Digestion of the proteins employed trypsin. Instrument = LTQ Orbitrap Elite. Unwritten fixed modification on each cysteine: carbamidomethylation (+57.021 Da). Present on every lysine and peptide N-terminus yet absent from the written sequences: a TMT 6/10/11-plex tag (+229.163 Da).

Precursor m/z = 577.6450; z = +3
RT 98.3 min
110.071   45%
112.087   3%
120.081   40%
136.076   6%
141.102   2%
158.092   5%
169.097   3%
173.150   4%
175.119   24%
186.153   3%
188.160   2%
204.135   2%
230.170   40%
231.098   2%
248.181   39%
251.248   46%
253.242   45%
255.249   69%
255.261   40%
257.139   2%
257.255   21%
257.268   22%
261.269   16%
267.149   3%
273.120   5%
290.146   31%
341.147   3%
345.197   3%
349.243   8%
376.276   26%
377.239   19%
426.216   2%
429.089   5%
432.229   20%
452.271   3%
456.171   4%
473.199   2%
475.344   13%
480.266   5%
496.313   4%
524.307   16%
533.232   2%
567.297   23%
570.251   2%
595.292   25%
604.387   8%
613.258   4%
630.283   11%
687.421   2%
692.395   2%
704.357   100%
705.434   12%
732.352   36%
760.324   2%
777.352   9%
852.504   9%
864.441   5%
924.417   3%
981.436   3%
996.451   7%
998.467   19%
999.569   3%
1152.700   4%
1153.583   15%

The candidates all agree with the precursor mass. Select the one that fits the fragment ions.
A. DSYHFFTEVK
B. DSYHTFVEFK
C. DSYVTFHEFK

DSYHFFTEVK, labeled A. Matched fragment ions of the b and y series: 10 for A, 6 for B and 4 for C.

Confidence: 0.99
Identified fragments:
a4 704.357
immonium H 110.071
immonium F 120.081
intact tag 230.170
b4 732.352
y1 376.276
b3 595.292
a3 567.297
b2 432.229
y2 475.344
y4 705.434
y5 852.504
y3 604.387
immonium Y 136.076
y6 999.569
b1 345.197
y4-H2O 687.421